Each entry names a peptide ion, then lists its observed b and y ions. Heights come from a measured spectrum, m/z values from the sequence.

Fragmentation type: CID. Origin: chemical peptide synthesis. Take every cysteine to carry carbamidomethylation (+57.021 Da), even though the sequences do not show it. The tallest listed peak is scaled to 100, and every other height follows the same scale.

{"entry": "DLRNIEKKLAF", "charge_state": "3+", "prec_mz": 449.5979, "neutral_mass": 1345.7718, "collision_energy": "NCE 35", "data": [[591.354, 100, "b10^2+"], [499.262, 52, "b4"], [606.397, 48, "y5"], [166.086, 43, "y1"], [555.835, 39, "b9^2+"], [385.219, 30, "b3"], [612.346, 30, "b5"], [741.389, 30, "b6"], [478.302, 17, "y4"], [559.838, 17, "y9^2+"], [303.702, 13, "y5^2+"], [481.787, 13, "y8^2+"], [735.440, 13, "y6"], [237.123, 9, "y2"], [424.766, 9, "y7^2+"], [869.484, 9, "b7"], [371.198, 4, "b6^2+"]]}

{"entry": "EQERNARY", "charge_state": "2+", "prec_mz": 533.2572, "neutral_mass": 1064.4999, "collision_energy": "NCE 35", "data": [[442.720, 100, "b7^2+"], [468.736, 68, "y7^2+"], [340.185, 26, "y5^2+"], [523.262, 14, "y4"], [387.151, 12, "b3"], [258.108, 8, "b2"], [338.182, 8, "y2"], [409.219, 8, "y3"], [182.081, 4, "y1"], [404.707, 4, "y6^2+"], [543.252, 4, "b4"], [728.332, 4, "b6"]]}

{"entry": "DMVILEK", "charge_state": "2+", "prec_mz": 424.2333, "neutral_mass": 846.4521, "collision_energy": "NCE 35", "data": [[601.392, 100, "y5"], [247.075, 38, "b2"], [502.324, 37, "y4"], [346.143, 18, "b3"], [389.239, 10, "y3"], [459.227, 5, "b4"], [276.155, 3, "y2"], [701.354, 3, "b6"], [301.200, 2, "y5^2+"], [366.720, 2, "y6^2+"], [572.311, 2, "b5"], [147.113, 1, "y1"]]}

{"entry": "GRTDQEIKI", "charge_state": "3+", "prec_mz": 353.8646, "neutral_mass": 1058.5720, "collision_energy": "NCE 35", "data": [[344.156, 100, "b6^2+"], [373.281, 74, "y3"], [502.324, 61, "y4"], [279.635, 49, "b5^2+"], [430.204, 23, "b4"], [464.746, 23, "b8^2+"], [260.197, 17, "y2"], [315.178, 13, "b3"], [132.102, 9, "y1"], [214.130, 9, "b2"], [558.263, 9, "b5"], [215.606, 7, "b4^2+"], [251.665, 6, "y4^2+"], [400.698, 4, "b7^2+"], [800.390, 4, "b7"], [423.732, 3, "y7^2+"], [630.382, 1, "y5"]]}

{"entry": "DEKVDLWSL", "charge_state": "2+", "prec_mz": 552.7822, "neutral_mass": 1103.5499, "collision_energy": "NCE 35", "data": [[886.430, 100, "b7"], [487.235, 49, "b8^2+"], [219.134, 47, "y2"], [700.351, 39, "b6"], [405.213, 35, "y3"], [973.463, 29, "b8"], [860.488, 16, "y7"], [472.240, 13, "b4"], [518.297, 11, "y4"], [587.267, 11, "b5"], [732.393, 10, "y6"], [245.077, 9, "b2"], [633.324, 9, "y5"], [373.172, 4, "b3"], [443.719, 4, "b7^2+"], [430.747, 1, "y7^2+"]]}

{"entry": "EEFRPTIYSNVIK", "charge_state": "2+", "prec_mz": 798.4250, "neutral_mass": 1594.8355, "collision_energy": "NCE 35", "data": [[668.830, 100, "b11^2+"], [1336.653, 38, "b11"], [1449.737, 30, "b12"], [733.904, 23, "y12^2+"], [1337.758, 22, "y11"], [1034.588, 21, "y9"], [1237.585, 20, "b10"], [562.262, 14, "b4"], [873.446, 14, "b7"], [619.296, 12, "b10^2+"], [1036.510, 12, "b8"], [723.404, 8, "y6"], [260.197, 7, "y2"], [560.340, 7, "y5"], [1123.542, 6, "b9"], [518.759, 5, "b8^2+"], [725.372, 5, "b12^2+"], [359.265, 3, "y3"], [473.308, 2, "y4"], [595.848, 2, "y10^2+"], [760.362, 2, "b6"], [517.798, 1, "y9^2+"], [836.488, 1, "y7"]]}

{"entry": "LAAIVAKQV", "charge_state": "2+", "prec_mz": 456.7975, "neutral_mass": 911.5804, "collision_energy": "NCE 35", "data": [[544.345, 100, "y5"], [445.277, 55, "y4"], [398.258, 53, "b8^2+"], [795.509, 52, "b8"], [728.466, 48, "y7"], [369.250, 46, "b4"], [256.166, 34, "b3"], [667.450, 31, "b7"], [185.128, 27, "b2"], [657.429, 23, "y6"], [468.318, 22, "b5"], [539.355, 21, "b6"], [374.240, 19, "y3"], [246.145, 13, "y2"], [364.737, 4, "y7^2+"], [799.504, 3, "y8"], [329.218, 2, "y6^2+"]]}

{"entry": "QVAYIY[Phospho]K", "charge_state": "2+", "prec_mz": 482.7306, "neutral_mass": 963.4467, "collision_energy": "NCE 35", "data": [[503.227, 100, "y3"], [390.142, 44, "y2"], [737.327, 37, "y5"], [666.290, 27, "y4"], [369.167, 19, "y5^2+"], [228.134, 8, "b2"], [818.348, 5, "b6"], [418.701, 4, "y6^2+"], [299.171, 3, "b3"], [462.235, 3, "b4"], [147.113, 2, "y1"], [333.649, 2, "y4^2+"], [575.319, 1, "b5"], [836.395, 1, "y6"]]}